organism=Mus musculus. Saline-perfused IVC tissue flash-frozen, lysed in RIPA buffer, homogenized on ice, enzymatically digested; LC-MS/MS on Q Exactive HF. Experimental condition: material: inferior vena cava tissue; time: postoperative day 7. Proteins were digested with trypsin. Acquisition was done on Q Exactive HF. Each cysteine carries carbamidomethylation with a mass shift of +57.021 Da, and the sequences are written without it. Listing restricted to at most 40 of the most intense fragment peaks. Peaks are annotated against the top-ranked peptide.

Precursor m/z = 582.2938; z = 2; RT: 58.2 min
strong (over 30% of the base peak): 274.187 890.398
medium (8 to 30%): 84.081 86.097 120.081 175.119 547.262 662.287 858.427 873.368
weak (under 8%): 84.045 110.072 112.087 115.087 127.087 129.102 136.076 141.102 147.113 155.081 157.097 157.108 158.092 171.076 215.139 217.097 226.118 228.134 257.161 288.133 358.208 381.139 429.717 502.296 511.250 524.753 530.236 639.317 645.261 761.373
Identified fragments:
m/z 175.119: y1 +R
m/z 274.187: y2 +V
m/z 502.296: y4 +LD
m/z 547.262: b4
m/z 662.287: b5 +D
m/z 890.398: b7 +LD
m/z 157.108: y1-H2O
m/z 158.092: y1-NH3
m/z 257.161: y2-NH3
m/z 530.236: b4-NH3
m/z 645.261: b5-NH3
m/z 873.368: b7-NH3
m/z 84.045: Imm-Q-NH3
m/z 86.097: Imm-L/I
m/z 112.087: Imm-R-NH3
m/z 120.081: Imm-F
Likeliest peptide: RFQDDLDVR (firm, 99%)
PTMs: none | Precursor mass error: -0.0 ppm | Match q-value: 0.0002 | Organism: Mus musculus